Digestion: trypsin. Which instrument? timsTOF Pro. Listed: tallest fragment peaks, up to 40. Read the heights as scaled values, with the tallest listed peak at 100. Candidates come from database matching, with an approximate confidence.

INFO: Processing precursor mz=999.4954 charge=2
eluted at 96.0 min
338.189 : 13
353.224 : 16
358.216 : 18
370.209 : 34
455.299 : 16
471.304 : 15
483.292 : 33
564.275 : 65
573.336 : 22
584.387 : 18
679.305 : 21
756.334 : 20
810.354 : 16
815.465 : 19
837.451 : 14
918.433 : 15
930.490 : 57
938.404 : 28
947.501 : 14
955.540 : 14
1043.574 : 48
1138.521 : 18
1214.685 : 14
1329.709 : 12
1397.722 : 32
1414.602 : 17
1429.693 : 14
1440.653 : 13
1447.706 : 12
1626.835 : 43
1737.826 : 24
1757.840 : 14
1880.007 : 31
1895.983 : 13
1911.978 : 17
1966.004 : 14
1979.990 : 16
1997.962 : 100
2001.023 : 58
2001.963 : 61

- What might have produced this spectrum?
  LLMLIEM[Oxidation]SLQMDPEYR - near certain

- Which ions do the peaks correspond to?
  y4+ (564.275) | y7+ (938.404) | y5+ (679.305) | b3+ (358.216) | b5+ (584.387) | y9+ (1138.521) | y11+ (1414.602) | y6+ (810.354) | b4+ (471.304) | b8+ (947.501) | y2+ (338.189)